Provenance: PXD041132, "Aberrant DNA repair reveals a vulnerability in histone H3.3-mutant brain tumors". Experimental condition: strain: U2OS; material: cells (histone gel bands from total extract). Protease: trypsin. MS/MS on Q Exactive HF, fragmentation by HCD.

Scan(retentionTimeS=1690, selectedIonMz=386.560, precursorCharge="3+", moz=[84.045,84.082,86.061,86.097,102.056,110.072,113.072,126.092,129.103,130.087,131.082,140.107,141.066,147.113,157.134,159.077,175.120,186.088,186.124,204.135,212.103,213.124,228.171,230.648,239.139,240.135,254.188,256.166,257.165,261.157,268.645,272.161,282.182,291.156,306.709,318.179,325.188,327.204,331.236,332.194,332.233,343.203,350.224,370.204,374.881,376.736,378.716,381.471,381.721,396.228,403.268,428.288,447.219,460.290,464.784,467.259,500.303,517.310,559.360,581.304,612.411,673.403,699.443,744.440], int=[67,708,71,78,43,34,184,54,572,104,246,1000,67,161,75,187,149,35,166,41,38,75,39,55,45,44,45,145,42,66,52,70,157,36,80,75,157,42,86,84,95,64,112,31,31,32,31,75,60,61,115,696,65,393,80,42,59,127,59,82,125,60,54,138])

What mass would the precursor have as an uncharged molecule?
(m/z − 1.00728) × 3 = 1156.658 Da.

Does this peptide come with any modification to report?
Yes, the peptide has propionylation on K4.

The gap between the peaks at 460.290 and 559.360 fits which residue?
Measured gap 99.070 versus residue mass 99.068: a match to valine (V).

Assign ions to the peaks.
y_1 147.11, y_3 332.23, y_4 403.27, y_5 460.29, y_5++ 230.65, y_6 559.36, y_7 673.40, y_8 744.44, y_9++ 464.78, y_10++ 500.30, b_2 159.08, y_1-H2O 129.10, y_1-NH3 130.09, b_2-H2O 141.07, b_3-H2O 212.10, b_4-H2O 396.23, b_5-H2O 467.26, b_6-H2O 581.30, b_6-H2O++ 291.16, a_2 131.08, internal GAG 186.09, internal AK[Propionyl]A 327.20, K-NH3 immonium 84.08

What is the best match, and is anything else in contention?
GTAK[Propionyl]ANVGAGKK (0.90)

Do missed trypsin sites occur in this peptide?
The sequence shows 1: after K11.

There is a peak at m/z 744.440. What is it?
Assignment for m/z 744.440: y_8, i.e. the last 8 residues (ANVGAGKK), charge 1+.